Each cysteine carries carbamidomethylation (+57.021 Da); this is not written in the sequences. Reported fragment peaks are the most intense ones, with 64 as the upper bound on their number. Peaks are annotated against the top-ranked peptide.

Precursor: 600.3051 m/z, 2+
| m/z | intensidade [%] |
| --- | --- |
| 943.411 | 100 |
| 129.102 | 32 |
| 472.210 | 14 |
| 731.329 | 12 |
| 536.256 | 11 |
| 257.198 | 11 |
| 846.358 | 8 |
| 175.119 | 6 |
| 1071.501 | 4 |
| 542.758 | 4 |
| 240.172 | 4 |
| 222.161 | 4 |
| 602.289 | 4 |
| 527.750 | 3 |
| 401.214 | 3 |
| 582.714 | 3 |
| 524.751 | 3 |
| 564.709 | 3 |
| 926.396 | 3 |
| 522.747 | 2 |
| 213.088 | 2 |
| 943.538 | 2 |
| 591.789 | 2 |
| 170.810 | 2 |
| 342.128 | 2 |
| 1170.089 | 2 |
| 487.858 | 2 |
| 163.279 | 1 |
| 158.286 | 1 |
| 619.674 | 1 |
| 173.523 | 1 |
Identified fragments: y1 +R (175.119), y3 +PE (401.214), y5 +NS (602.289), y6 +E (731.329), y7 +D (846.358), y8 +P (943.411), y8^2 (472.210), y9 +K (1071.501), y9^2 (536.256), b2 +KK (257.198), b2-NH3 (240.172), prec-NH3^2 (591.789), PD internal (213.088), PDE internal (342.128)
Call: KKPDENSPER
Chance of being right: 0.99
Modifications: none
Formula: C49H82N16O19
Protein match: M20/M25/M40 family metallo-hydrolase (GQ588_07570, A0A857DJF7)
Location: 121-130
Protein's organism: Dehalobacter restrictus
Neutral mass: 1198.596 Da
Order not fixed by the main ion series: N6-S7, P8-E9

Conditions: The sample is from Dehalobacter restrictus. Digestion protease: trypsin. Spectra were recorded on Orbitrap Exploris 480 using HCD fragmentation.